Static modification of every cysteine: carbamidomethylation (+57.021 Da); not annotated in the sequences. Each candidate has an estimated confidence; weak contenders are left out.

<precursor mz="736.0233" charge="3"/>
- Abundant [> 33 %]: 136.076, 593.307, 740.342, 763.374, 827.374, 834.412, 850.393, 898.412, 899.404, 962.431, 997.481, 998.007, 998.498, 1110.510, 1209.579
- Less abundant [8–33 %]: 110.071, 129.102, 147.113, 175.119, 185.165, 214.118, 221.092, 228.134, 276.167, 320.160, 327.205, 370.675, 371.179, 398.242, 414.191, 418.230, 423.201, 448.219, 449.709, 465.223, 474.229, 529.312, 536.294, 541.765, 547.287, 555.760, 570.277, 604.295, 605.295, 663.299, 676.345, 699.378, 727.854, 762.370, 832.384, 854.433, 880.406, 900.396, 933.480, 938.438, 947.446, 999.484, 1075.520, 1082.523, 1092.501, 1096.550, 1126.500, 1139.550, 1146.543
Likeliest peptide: YGVQVTDSPYVVASM[+15.9949]GIM[+15.9949]TR (confident, 99%)
PTMs: oxidation on M15 and oxidation on M18
Chemical formula: C95H152N24O32S2
Precursor mass error: +1.6 ppm
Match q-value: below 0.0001
Precursor neutral mass: 2205.048 Da
Ions assigned: 136.076 = immonium Y, 175.119 = y1, 221.092 = b2, 228.134 = int(VQ), 276.167 = y2, 320.160 = b3, 370.675 = y6^2+, 414.191 = y7^2+, 423.201 = y3, 448.219 = b4, 449.709 = y8^2+, 529.312 = y5-CH4SO, 547.287 = b5, 593.307 = y5, 676.345 = y6-CH4SO, 740.342 = y6, 763.374 = y7-CH4SO, 827.374 = y7, 832.384 = b8-H2O, 834.412 = y8-CH4SO, 850.393 = b8, 880.406 = y8-H2O, 898.412 = y8, 933.480 = y9-CH4SO, 947.446 = b9, 997.481 = y9, 1092.501 = b10-H2O, 1096.550 = y10, 1110.510 = b10, 1209.579 = b11
Further peaks fit a co-eluting peptide: VNLAIWDTAGQER/2 at m/z 736.88, with 214.118 = b2, 327.205 = b3, 398.242 = b4, 962.431 = y8, 1075.520 = y9

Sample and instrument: organism=Scophthalmus maximus. Conditions of this sample: material: liver lipid droplets; time: 48 hours post-injection; treatment: PBS injection (control). The peptides come from proteins digested with trypsin. MS/MS on Q Exactive HF, fragmentation by HCD.